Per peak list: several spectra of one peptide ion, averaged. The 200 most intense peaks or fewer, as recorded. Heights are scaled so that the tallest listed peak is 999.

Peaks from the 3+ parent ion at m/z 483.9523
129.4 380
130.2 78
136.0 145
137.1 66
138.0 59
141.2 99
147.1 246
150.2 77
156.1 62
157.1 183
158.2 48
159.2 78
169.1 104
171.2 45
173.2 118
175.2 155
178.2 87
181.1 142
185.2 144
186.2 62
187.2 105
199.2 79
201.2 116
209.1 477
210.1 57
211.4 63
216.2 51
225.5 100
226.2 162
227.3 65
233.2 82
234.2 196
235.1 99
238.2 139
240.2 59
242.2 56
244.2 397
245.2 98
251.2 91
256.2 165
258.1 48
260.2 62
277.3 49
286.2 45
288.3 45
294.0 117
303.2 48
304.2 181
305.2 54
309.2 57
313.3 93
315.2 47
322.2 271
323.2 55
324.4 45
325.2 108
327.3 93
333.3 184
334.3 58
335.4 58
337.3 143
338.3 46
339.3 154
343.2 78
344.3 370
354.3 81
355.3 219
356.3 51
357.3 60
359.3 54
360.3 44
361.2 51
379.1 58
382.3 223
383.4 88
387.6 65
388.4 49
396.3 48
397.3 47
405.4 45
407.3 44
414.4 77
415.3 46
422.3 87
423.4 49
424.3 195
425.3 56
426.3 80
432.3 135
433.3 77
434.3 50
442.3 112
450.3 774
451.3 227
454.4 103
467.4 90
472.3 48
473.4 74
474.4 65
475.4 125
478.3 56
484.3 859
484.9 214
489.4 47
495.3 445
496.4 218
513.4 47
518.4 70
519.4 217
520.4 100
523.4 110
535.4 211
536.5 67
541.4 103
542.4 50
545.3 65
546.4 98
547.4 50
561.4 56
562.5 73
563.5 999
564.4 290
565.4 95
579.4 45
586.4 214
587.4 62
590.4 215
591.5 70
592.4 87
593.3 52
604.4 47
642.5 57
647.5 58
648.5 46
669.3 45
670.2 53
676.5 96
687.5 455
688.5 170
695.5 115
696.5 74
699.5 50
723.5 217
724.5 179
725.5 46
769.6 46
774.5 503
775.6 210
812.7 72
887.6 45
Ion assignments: 147.1 -> y(1) +K | 234.2 -> y(2) +S | 333.3 -> y(3) +V | 432.3 -> y(4) +V | 519.4 -> y(5) +S | 590.4 -> y(6) +A | 687.5 -> y(7) +P | 344.3 -> y(7)^2 | 774.5 -> y(8) +S | 887.6 -> y(9) +I | 209.1 -> b(2) +HA | 322.2 -> b(3) +I | 450.3 -> b(4) +Q | 563.5 -> b(5) +L | 676.5 -> b(6) +I | 382.3 -> b(7)^2 +S | 414.4 -> y(4)-H2O | 304.2 -> b(3)-H2O | 546.4 -> b(5)-NH3 | 535.4 -> a(5) | 451.3 -> b(4) 13C | 520.4 -> y(5) 13C | 564.4 -> b(5) 13C | 591.5 -> y(6) 13C | 688.5 -> y(7) 13C | 775.6 -> y(8) 13C
Proposed sequence: HAIQLISPASVVSK - near certain, 99%
Chemical formula: C65H112N18O19 | Share of listed intensity explained: 37%

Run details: Biological source: Zea mays. The experiment used HCD for fragmentation. The fragment scans are low resolution (about ±0.5 m/z).